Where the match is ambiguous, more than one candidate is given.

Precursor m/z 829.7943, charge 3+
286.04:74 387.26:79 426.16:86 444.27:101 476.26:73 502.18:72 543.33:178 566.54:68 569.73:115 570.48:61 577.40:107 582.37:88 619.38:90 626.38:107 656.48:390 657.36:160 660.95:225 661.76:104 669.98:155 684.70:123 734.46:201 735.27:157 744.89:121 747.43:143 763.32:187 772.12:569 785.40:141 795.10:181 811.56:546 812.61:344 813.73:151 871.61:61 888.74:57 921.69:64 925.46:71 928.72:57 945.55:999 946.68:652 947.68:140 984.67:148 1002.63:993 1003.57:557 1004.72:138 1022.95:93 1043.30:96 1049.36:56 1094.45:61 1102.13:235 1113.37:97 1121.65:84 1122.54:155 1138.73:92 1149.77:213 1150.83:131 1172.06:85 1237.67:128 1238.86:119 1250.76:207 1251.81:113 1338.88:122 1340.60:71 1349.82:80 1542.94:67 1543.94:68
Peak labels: 476.26 [y4] | 577.40 [y5] | 747.43 [y7] | 945.55 [y9] | 1002.63 [y10] | 1149.77 [y11] | 1250.76 [y12] | 1349.82 [y13] | 1022.95 [y20²⁺] | 387.26 [b3] | 444.27 [b4] | 543.33 [b5] | 656.48 [b6] | 1138.73 [b11] | 1237.67 [b12] | 619.38 [b12²⁺] | 1338.88 [b13] | 669.98 [b13²⁺] | 1542.94 [b15] | 772.12 [b15²⁺] | 984.67 [y10-H2O] | 795.10 [y16-H2O²⁺] | 921.69 [b9-NH3] | 660.95 [b13-H2O²⁺] | 734.46 [b14-H2O²⁺] | 811.56 [b16-H2O²⁺] | 1121.65 [b22²⁺ or b11-NH3] | 657.36 [b6 M+1] | 946.68 [y9 M+1] | 1003.57 [y10 M+1] | 1150.83 [y11 M+1] | 1238.86 [b12 M+1] | 1251.81 [y12 M+1] | 1543.94 [b15 M+1]
Potential peptides:
#1 [Carbamidomethyl]-VETGVIKPGTVVTFGPTGLTTEVK - 70%

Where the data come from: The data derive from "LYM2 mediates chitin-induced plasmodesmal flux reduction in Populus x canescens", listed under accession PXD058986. The sample was taken from Populus tremula x Populus alba. Experimental condition: strain: INRA 717-1B4; material: leaf; extract: chitin bead affinity pull-down, SDS-PAGE gel slice in-gel tryptic digest. Protein cleavage by trypsin. The instrument used was LTQ Orbitrap Velos. Fragment m/z values are accurate only to about 0.5.